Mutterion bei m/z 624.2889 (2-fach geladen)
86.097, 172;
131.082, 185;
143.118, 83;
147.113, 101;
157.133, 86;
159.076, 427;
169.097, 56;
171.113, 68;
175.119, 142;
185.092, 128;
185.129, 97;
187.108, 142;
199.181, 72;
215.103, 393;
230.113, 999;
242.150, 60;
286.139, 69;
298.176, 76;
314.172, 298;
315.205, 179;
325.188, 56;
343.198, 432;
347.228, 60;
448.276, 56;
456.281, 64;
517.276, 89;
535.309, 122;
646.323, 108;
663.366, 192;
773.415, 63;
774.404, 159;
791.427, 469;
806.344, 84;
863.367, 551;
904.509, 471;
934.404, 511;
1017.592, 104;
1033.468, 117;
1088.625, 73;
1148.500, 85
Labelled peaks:
175.119,y1 +R
517.276,y4 +NLD
806.344,y6 +C(+57.02)E
863.367,y7 +G
934.404,y8 +A
1033.468,y9 +V
1148.500,y10 +D
215.103,b2 +VD
314.172,b3 +V
187.108,a2
286.139,internal-DVA
86.097,imm L/I
Best hit: VDVAGC(+57.02)ENLDR (99%)
Mods: carbamidomethylation on C6
Chemical formula: C49H82N16O20S
Error: +1.6 ppm
Matched intensity: 34%
Bond coverage: 7 of 10
Protein: MD-2-related lipid-recognition domain-containing protein (PSYICH_LOCUS3732, A0A9P0G5H9)
Taxon: Psylliodes chrysocephalus
Likely interfering peptide: SAALIQQSTTVK (2+), giving y1 147.113, b2 159.076, b3 230.113, b4 343.198, y3 347.228, y4 448.276, b5 456.281, y5 535.309, y6 663.366, y7 791.427, y8 904.509, y9 1017.592, y10 1088.625

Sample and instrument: Sample: Psylliodes chrysocephalus. The sample: material: whole body, adult females (pool of 4). Cleaved with trypsin. The instrument in this experiment was Q Exactive; ions were fragmented by HCD.